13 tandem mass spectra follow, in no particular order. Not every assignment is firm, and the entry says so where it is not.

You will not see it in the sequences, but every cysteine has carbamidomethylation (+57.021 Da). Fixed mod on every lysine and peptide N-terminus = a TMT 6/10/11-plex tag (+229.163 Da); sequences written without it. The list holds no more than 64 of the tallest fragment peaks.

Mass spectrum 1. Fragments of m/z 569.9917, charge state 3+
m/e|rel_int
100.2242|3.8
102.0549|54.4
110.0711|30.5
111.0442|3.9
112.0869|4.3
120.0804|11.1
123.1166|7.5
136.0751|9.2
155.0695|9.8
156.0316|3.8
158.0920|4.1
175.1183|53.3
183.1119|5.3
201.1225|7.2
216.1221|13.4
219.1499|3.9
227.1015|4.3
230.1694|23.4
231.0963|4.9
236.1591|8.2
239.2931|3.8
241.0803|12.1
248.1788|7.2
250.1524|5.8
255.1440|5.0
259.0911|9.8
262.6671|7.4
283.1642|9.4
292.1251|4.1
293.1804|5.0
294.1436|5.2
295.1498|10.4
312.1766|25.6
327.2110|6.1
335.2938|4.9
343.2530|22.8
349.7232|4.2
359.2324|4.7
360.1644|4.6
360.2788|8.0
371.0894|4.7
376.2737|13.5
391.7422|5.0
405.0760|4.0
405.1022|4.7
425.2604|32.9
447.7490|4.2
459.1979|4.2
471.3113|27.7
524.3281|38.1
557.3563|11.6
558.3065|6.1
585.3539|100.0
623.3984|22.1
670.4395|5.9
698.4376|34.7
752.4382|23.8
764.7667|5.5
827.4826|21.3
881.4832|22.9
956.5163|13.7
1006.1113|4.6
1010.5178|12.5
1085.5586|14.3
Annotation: immonium E at 102.0549 | immonium H at 110.0711 | immonium R-NH3 at 112.0869 | y1-NH3 at 158.0920 | y1 at 175.1183 | intact tag at 230.1694 | internal EE-CO at 231.0963 | internal EE-H2O at 241.0803 | internal EE at 259.0911 | y4^2+ at 262.6671 | y2-NH3 at 295.1498 | y2 at 312.1766 | b1 at 343.2530 | y3 at 425.2604 | b2 at 471.3113 | y4 at 524.3281 | a3 at 557.3563 | b3 at 585.3539 | y5 at 623.3984 | a4 at 670.4395 | b4 at 698.4376 | y6 at 752.4382 | b5 at 827.4826 | y7 at 881.4832 | b6 at 956.5163 | y8 at 1010.5178 | b7 at 1085.5586
Interpretation: IQNLEEEVVIHR
Reliability: firm, 99%
Modifications: only the fixed ones; Bond coverage: 11 of 11; Precursor neutral mass: 1706.953 Da

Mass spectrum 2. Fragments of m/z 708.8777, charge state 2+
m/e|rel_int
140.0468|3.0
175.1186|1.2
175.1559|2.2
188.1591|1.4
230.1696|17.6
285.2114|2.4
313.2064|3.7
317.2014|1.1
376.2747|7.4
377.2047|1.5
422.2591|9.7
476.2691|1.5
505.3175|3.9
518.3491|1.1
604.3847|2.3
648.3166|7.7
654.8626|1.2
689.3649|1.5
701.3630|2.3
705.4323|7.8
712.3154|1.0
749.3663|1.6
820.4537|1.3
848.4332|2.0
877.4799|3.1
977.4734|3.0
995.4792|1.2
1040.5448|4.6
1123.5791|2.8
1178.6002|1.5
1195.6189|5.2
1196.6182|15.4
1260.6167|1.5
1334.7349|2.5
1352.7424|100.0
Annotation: intact tag at 230.1696 | y1 at 376.2747 | b1 at 377.2047 | b2-CH4SO at 476.2691 | y2 at 505.3175 | y3 at 604.3847 | b4-CH4SO at 648.3166 | y4 at 705.4323 | b4 at 712.3154 | b5-CH4SO at 749.3663 | y5 at 820.4537 | b6-CH4SO at 848.4332 | y6 at 877.4799 | b7-CH4SO at 977.4734 | y7 at 1040.5448
Interpretation: M(ox)YGDTVEK
Reliability: good, 90%
Modifications: oxidation on M1; Bond coverage: 7 of 7; Precursor neutral mass: 1415.741 Da

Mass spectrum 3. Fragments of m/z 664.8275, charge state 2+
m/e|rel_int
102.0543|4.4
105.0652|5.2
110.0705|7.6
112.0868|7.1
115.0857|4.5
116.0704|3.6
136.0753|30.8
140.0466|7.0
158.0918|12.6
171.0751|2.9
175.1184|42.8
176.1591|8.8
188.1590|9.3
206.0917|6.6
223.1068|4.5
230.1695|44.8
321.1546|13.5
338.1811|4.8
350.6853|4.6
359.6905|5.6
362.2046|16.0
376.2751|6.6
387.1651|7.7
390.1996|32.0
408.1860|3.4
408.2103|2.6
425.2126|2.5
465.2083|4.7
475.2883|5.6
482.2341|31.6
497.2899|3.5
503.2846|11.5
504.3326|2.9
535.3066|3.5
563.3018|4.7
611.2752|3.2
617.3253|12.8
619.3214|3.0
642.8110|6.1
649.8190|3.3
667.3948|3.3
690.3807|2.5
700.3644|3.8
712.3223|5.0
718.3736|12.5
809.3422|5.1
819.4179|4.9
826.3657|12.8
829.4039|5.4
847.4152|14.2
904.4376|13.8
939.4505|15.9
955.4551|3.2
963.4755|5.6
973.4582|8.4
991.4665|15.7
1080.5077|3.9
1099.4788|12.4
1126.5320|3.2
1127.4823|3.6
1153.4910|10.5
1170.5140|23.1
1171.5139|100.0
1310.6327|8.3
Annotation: immonium E at 102.0543 | immonium R-NH3 at 112.0868 | immonium Y at 136.0753 | y1-NH3 at 158.0918 | y1 at 175.1184 | intact tag at 230.1695 | y2-NH3 at 321.1546 | y2 at 338.1811 | a1 at 362.2046 | b1 at 390.1996 | y3-NH3 at 408.1860 | y3 at 425.2126 | y4-NH3 at 465.2083 | a2 at 475.2883 | y4 at 482.2341 | b2 at 503.2846 | y5 at 611.2752 | b3 at 617.3253 | a4 at 690.3807 | b4-H2O at 700.3644 | y6 at 712.3223 | b4 at 718.3736 | y7-NH3 at 809.3422 | a5 at 819.4179 | y7 at 826.3657 | b5-H2O at 829.4039 | b5 at 847.4152 | b6 at 904.4376 | y8 at 939.4505 | a7 at 963.4755 | b7-H2O at 973.4582 | b7 at 991.4665
Interpretation: CINTEGSYR
Reliability: firm, 99%
Modifications: only the fixed ones; Bond coverage: 8 of 8; Precursor neutral mass: 1327.640 Da

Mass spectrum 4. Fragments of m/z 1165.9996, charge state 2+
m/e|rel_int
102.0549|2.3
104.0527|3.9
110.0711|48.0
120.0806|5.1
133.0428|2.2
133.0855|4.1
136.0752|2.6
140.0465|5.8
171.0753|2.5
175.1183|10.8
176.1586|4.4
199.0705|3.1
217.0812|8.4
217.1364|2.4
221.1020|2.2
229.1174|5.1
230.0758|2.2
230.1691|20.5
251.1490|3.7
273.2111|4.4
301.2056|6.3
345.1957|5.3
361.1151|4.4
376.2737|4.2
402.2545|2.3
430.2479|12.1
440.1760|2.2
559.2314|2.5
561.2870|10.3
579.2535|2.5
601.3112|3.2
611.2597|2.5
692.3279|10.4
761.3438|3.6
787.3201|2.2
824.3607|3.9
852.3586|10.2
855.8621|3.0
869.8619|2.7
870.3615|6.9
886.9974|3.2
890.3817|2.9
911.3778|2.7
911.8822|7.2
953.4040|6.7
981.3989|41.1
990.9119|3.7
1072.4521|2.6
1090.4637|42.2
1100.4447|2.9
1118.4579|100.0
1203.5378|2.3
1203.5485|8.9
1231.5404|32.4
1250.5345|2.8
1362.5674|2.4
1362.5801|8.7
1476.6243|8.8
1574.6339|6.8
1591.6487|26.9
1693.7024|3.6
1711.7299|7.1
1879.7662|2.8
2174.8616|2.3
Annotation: immonium E at 102.0549 | immonium M at 104.0527 | immonium H at 110.0711 | immonium F at 120.0806 | immonium C(cam) at 133.0428 | internal SE-H2O at 199.0705 | internal SE at 217.0812 | y2-H2O at 229.1174 | internal ND at 230.0758 | intact tag at 230.1691 | internal HL at 251.1490 | a1 at 273.2111 | b1 at 301.2056 | internal MND at 361.1151 | a2 at 402.2545 | b2 at 430.2479 | b3 at 561.2870 | b4 at 692.3279 | b11-H2O^2+ at 787.3201 | a5 at 824.3607 | b5 at 852.3586 | b12^2+ at 869.8619 | b13-H2O^2+ at 911.3778 | a6 at 953.4040 | b6 at 981.3989 | b15-NH3^2+ at 990.9119 | a7 at 1090.4637 | y10 at 1100.4447 | b7 at 1118.4579 | a8 at 1203.5485 | b8 at 1231.5404 | b9 at 1362.5801 | b10 at 1476.6243 | b11-NH3 at 1574.6339 | b11 at 1591.6487 | b14-NH3 at 1879.7662
Interpretation: AEMMCEHLMNDFTGTSEV
Reliability: firm, 99%
Modifications: only the fixed ones; Bond coverage: 12 of 17; Precursor neutral mass: 2329.985 Da

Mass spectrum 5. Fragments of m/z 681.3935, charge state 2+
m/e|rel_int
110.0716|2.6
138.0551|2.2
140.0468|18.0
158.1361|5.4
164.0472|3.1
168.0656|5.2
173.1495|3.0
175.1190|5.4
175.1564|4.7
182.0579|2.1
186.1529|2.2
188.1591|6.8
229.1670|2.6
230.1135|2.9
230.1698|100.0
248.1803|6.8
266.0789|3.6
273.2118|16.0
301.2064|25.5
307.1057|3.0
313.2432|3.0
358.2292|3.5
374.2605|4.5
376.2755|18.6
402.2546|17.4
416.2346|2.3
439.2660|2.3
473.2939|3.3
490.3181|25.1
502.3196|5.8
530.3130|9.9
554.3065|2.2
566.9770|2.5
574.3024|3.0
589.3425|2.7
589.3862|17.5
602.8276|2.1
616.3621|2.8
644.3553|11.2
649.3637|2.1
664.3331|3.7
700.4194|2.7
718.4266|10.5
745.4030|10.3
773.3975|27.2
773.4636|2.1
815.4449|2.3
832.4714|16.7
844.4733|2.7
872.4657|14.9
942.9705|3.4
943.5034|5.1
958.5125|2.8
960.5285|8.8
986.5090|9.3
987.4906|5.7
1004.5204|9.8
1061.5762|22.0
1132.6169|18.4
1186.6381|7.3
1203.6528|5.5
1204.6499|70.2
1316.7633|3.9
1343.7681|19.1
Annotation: internal TQ at 230.1135 | intact tag at 230.1698 | a1 at 273.2118 | b1 at 301.2064 | a2 at 374.2605 | y1 at 376.2755 | b2 at 402.2546 | y2-NH3 at 473.2939 | y2 at 490.3181 | a3 at 502.3196 | b3 at 530.3130 | y3 at 589.3862 | a4 at 616.3621 | b4 at 644.3553 | y4-H2O at 700.4194 | y4 at 718.4266 | a5 at 745.4030 | b5 at 773.3975 | y5-NH3 at 815.4449 | y5 at 832.4714 | a6 at 844.4733 | b6 at 872.4657 | y6-NH3 at 943.5034 | a7 at 958.5125 | y6 at 960.5285 | b7 at 986.5090 | y7 at 1061.5762
Interpretation: ATQNEVNK
Reliability: firm, 99%
Modifications: only the fixed ones; Bond coverage: 7 of 7; Precursor neutral mass: 1360.772 Da

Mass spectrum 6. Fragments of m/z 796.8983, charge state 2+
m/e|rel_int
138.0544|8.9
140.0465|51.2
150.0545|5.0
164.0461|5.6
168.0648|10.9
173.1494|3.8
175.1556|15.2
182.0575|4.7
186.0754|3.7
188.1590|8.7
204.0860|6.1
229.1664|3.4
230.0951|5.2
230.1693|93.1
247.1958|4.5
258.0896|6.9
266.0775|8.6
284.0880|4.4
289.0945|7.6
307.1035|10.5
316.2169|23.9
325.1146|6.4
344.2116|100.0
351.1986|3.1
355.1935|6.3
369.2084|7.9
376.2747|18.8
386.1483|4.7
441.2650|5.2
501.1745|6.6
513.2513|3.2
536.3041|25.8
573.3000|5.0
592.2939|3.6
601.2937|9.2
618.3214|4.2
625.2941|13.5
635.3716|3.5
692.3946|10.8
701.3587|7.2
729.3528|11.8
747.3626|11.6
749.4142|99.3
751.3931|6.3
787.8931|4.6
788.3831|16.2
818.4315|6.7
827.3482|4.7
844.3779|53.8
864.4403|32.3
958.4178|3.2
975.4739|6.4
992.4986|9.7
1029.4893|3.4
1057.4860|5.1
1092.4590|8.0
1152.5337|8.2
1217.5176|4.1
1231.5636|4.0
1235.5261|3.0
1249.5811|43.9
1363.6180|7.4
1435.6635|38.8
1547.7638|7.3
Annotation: internal PC-CO at 230.0951 | intact tag at 230.1693 | internal PC at 258.0896 | internal CQ at 289.0945 | a1 at 316.2169 | b1 at 344.2116 | y1 at 376.2747 | internal PCQ at 386.1483 | b2 at 441.2650 | internal PCQN(deam) at 501.1745 | y2 at 536.3041 | a3 at 573.3000 | b3 at 601.2937 | y9^2+ at 625.2941 | y3 at 635.3716 | y4 at 692.3946 | a4 at 701.3587 | b4 at 729.3528 | y5 at 749.4142 | parent-H2O^2+ at 787.8931 | parent-NH3^2+ at 788.3831 | b5-NH3 at 827.3482 | b5 at 844.3779 | y6 at 864.4403 | b7 at 958.4178 | y7-NH3 at 975.4739 | y7 at 992.4986 | a8 at 1029.4893 | b8 at 1057.4860 | y8 at 1152.5337 | b9 at 1217.5176 | y9 at 1249.5811
Interpretation: NPCQN(deam)GGVCK
Reliability: firm, 99%
Modifications: deamidation on N5; Bond coverage: 9 of 9; Precursor neutral mass: 1591.782 Da

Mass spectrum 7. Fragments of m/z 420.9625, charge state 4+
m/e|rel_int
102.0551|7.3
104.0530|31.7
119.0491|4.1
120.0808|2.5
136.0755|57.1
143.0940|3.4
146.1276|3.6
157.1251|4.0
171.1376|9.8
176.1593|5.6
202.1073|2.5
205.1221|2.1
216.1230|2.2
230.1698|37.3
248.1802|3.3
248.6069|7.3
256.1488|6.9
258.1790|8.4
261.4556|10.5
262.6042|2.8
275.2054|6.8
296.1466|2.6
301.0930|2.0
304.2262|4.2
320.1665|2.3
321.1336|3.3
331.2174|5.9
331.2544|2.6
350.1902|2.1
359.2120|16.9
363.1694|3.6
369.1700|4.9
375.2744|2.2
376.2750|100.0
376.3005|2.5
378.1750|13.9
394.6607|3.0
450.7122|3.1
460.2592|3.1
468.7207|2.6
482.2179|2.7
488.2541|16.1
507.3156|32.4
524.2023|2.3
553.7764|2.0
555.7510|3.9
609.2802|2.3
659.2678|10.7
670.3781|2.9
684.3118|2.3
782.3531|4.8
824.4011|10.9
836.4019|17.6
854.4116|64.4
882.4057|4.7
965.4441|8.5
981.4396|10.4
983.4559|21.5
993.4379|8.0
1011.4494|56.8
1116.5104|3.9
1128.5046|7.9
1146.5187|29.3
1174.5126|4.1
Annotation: immonium E at 102.0551 | immonium M at 104.0530 | immonium Y at 136.0755 | intact tag at 230.1698 | a1 at 331.2174 | b1 at 359.2120 | y1 at 376.2750 | a2 at 460.2592 | y5^2+ at 468.7207 | b2 at 488.2541 | y2 at 507.3156 | y7^2+ at 553.7764 | y3 at 670.3781 | a7 at 983.4559 | b7-H2O at 993.4379 | b7 at 1011.4494 | a8 at 1146.5187 | b8 at 1174.5126
Interpretation: EESGIVEYMK plus a calcium ion in place of two protons (+37.947 Da), site not determined
Reliability: good, 90%
Precursor neutral mass: 1679.821 Da

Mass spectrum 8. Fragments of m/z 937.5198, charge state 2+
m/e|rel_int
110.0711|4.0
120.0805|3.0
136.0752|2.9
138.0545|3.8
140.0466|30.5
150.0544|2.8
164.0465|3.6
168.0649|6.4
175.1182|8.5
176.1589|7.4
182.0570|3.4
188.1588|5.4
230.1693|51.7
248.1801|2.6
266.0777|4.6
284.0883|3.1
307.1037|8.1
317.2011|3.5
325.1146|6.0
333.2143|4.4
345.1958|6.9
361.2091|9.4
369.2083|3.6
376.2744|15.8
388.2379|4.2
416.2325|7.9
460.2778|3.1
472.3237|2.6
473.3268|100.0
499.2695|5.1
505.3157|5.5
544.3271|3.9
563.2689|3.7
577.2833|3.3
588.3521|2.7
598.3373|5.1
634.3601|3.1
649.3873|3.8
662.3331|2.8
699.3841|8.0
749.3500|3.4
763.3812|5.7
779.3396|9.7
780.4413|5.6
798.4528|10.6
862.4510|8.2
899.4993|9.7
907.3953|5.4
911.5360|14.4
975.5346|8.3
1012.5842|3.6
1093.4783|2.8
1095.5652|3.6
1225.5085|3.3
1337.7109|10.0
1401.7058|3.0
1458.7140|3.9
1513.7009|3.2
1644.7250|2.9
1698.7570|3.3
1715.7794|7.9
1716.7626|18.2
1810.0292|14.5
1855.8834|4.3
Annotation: intact tag at 230.1693 | a1 at 317.2011 | b1 at 345.1958 | y1 at 376.2744 | a2 at 388.2379 | b2 at 416.2325 | y2 at 473.3268 | b3-CH4SO at 499.2695 | b3 at 563.2689 | y3 at 588.3521 | y9-NH3^2+ at 598.3373 | b4 at 662.3331 | b5-CH4SO at 699.3841 | b5 at 763.3812 | b6-CH4SO at 798.4528 | b6 at 862.4510 | y6 at 899.4993 | b7-CH4SO at 911.5360 | b7 at 975.5346 | y7 at 1012.5842 | b11-CH4SO at 1337.7109 | b11 at 1401.7058
Interpretation: DAM(ox)VTVLPDVDPK
Reliability: firm, 99%
Modifications: oxidation on M3; Bond coverage: 10 of 12; Precursor neutral mass: 1873.025 Da

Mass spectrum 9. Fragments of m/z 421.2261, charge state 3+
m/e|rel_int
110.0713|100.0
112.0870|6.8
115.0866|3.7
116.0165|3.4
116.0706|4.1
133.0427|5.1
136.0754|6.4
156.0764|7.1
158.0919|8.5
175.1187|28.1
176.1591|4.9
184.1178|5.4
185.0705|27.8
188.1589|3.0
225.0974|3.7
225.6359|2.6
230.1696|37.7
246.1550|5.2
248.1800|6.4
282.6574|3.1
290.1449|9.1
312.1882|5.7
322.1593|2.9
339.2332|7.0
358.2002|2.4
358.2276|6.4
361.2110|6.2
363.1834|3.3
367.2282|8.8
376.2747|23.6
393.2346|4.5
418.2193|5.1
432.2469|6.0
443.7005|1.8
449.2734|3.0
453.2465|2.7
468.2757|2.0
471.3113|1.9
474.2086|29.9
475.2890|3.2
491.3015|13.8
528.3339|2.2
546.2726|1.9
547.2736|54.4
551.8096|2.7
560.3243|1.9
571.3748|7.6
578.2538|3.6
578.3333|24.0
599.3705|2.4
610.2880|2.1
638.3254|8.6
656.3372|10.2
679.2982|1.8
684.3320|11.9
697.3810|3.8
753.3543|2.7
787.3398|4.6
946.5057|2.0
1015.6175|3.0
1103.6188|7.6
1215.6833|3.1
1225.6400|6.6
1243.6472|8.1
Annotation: immonium H at 110.0713 | internal HS at 225.0974 | intact tag at 230.1696 | y2^2+ at 246.1550 | y4^2+ at 358.2002 | b1 at 361.2110 | y1 at 376.2747 | b2 at 432.2469 | b6^2+ at 443.7005 | y2 at 491.3015 | b3 at 547.2736 | y3-H2O at 560.3243 | y3 at 578.3333 | a4 at 656.3372 | b4 at 684.3320 | y4-H2O at 697.3810 | b5-H2O at 753.3543
Interpretation: MADHSDK
Reliability: firm, 99%
Modifications: only the fixed ones; Bond coverage: 6 of 6; Precursor neutral mass: 1260.656 Da

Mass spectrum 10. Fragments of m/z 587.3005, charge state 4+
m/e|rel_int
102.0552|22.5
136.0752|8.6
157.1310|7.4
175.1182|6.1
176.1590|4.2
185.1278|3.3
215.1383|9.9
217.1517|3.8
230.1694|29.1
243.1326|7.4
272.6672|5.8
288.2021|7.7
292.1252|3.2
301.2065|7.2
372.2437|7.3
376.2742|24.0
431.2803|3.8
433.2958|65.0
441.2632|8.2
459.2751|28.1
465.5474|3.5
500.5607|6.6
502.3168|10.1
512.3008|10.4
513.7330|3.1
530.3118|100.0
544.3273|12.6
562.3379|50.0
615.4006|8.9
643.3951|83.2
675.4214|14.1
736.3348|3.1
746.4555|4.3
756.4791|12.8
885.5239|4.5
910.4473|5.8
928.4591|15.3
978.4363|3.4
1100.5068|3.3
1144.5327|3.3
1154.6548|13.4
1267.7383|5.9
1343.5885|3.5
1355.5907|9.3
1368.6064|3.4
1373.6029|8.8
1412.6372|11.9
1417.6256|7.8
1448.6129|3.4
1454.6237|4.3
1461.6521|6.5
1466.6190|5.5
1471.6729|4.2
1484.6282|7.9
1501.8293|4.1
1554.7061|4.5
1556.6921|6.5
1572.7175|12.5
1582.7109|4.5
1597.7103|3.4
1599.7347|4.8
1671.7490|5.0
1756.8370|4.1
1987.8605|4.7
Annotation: immonium E at 102.0552 | internal AL at 185.1278 | internal LE-CO at 215.1383 | y2^2+ at 217.1517 | intact tag at 230.1694 | internal LE at 243.1326 | y3-H2O^2+ at 272.6672 | b1 at 301.2065 | b2 at 372.2437 | y1 at 376.2742 | a3 at 431.2803 | y2 at 433.2958 | b3-H2O at 441.2632 | b3 at 459.2751 | a4 at 502.3168 | b4-H2O at 512.3008 | b4 at 530.3118 | y3-H2O at 544.3273 | y3 at 562.3379 | a5 at 615.4006 | b5 at 643.3951 | y4 at 675.4214 | y5 at 746.4555 | b6 at 756.4791 | b7 at 885.5239 | b12 at 1412.6372 | y12 at 1461.6521 | b14-H2O at 1582.7109 | b15 at 1671.7490
Interpretation: AASALLESGETDSTALEGK with a potassium ion in place of a proton (+37.956 Da); the site is not settled
Reliability: good, 90%
Precursor neutral mass: 2345.173 Da

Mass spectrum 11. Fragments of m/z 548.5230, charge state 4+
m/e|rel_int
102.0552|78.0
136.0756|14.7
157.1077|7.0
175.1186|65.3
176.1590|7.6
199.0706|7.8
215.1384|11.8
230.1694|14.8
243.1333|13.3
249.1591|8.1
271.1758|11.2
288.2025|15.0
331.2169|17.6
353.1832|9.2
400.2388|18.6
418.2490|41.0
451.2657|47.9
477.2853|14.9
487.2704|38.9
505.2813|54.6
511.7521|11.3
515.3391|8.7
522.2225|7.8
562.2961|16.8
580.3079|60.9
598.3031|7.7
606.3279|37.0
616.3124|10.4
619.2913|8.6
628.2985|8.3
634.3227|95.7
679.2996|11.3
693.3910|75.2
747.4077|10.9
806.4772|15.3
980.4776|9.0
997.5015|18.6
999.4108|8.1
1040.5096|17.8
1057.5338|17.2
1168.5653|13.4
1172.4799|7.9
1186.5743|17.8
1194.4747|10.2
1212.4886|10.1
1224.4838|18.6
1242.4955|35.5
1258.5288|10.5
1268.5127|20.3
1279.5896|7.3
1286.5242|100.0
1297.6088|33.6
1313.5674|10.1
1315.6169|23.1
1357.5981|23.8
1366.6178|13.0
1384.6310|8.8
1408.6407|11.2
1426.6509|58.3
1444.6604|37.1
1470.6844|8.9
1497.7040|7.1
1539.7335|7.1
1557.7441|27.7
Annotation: immonium E at 102.0552 | immonium Y at 136.0756 | y1-H2O at 157.1077 | y1 at 175.1186 | internal EL-CO at 215.1384 | intact tag at 230.1694 | internal EL at 243.1333 | y2-NH3 at 271.1758 | y2 at 288.2025 | b1 at 331.2169 | b2-H2O at 400.2388 | b2 at 418.2490 | y3 at 451.2657 | a3 at 477.2853 | b3-H2O at 487.2704 | b3 at 505.2813 | y4-H2O at 562.2961 | y4 at 580.3079 | a4 at 606.3279 | b4-H2O at 616.3124 | b4 at 634.3227 | y5 at 693.3910 | b5 at 747.4077 | y6 at 806.4772 | y9-H2O at 1168.5653 | b8 at 1172.4799 | y9 at 1186.5743 | a9 at 1258.5288 | b9-H2O at 1268.5127 | b9 at 1286.5242 | y10-H2O at 1297.6088 | y10 at 1315.6169 | y11-H2O at 1426.6509 | y11 at 1444.6604 | y12-H2O at 1539.7335 | y12 at 1557.7441
Interpretation: TSSELEEENVLLEYLR plus a calcium ion in place of two protons (+37.947 Da), site not determined
Reliability: good, 90%
Precursor neutral mass: 2190.063 Da

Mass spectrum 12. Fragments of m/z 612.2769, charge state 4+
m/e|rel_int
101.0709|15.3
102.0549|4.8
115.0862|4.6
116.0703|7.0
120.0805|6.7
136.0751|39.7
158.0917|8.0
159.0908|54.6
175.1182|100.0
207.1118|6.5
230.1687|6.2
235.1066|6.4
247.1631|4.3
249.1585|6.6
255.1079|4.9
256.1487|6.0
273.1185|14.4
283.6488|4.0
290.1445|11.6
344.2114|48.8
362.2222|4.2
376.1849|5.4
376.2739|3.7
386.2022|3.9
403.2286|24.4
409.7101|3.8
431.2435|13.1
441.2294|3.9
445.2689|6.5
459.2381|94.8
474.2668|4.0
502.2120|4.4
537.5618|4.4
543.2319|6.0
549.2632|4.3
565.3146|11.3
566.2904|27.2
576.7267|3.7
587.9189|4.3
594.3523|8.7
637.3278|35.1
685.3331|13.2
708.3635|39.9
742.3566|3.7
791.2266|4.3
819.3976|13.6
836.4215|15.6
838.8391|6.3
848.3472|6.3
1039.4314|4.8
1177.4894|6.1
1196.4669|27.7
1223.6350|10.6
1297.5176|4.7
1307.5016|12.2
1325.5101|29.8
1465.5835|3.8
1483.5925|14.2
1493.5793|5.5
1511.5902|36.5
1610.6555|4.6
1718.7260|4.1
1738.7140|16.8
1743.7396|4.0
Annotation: immonium Q at 101.0709 | immonium E at 102.0549 | immonium Y at 136.0751 | y1-NH3 at 158.0917 | immonium W at 159.0908 | y1 at 175.1182 | internal AY-CO at 207.1118 | intact tag at 230.1687 | internal AY at 235.1066 | y2-NH3 at 273.1185 | y4^2+ at 283.6488 | y2 at 290.1445 | y3-NH3 at 386.2022 | y3 at 403.2286 | y7-H2O^2+ at 409.7101 | a2 at 431.2435 | b2-H2O at 441.2294 | b2 at 459.2381 | y4-NH3 at 549.2632 | y4 at 566.2904 | y5 at 637.3278 | b4 at 685.3331 | y6 at 708.3635 | b5 at 742.3566 | y7-NH3 at 819.3976 | y7 at 836.4215 | b8 at 1196.4669 | a9 at 1297.5176 | b9-H2O at 1307.5016 | b9 at 1325.5101 | a10 at 1483.5925 | b10-H2O at 1493.5793 | b10 at 1511.5902 | b11 at 1610.6555 | b12 at 1738.7140 | y14-H2O at 1743.7396
Interpretation: DNPEGTWEEWVQAAYLDR + a calcium ion in place of two protons (+37.947 Da) (site open)
Reliability: good, 90%
Precursor neutral mass: 2445.078 Da

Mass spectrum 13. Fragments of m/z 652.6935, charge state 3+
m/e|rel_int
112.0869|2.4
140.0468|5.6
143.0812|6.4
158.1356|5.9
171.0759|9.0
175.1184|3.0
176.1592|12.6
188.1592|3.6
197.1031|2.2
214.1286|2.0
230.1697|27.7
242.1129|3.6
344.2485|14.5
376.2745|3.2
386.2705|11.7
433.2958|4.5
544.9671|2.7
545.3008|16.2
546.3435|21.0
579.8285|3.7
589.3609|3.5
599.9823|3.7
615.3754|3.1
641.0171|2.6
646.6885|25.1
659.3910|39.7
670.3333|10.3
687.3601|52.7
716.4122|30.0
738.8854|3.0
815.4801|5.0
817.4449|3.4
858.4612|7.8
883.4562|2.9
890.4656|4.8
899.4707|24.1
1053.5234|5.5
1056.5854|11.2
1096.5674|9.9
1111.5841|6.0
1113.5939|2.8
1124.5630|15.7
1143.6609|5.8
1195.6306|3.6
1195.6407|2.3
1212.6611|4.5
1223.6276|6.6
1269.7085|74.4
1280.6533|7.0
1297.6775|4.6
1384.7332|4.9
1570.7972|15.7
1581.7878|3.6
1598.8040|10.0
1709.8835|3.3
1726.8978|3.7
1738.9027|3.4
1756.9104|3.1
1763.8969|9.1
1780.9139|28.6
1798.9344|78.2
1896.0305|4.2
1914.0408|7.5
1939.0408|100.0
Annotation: immonium R-NH3 at 112.0869 | internal P(ox)G-CO at 143.0812 | internal P(ox)G at 171.0759 | internal GR at 214.1286 | intact tag at 230.1697 | internal P(ox)GA at 242.1129 | y1 at 376.2745 | b1 at 386.2705 | y2 at 433.2958 | y3 at 546.3435 | parent-H2O^3+ at 646.6885 | y4 at 659.3910 | b4-NH3 at 670.3333 | b4 at 687.3601 | y5 at 716.4122 | y6 at 815.4801 | b6-NH3 at 883.4562 | b8-NH3 at 1053.5234 | y9 at 1056.5854 | b9-NH3 at 1124.5630 | b10-NH3 at 1223.6276 | y11 at 1269.7085 | b11-NH3 at 1280.6533 | b11 at 1297.6775 | y12 at 1384.7332 | y14 at 1570.7972
Interpretation: RGEDGRP(ox)GAVGP(ox)P(ox)GK
Reliability: fair, 75%
Precursor neutral mass: 1955.059 Da

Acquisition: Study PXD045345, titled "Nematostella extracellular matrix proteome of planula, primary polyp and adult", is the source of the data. The material is from Nematostella vectensis. The digesting enzyme was trypsin. Run on Q Exactive.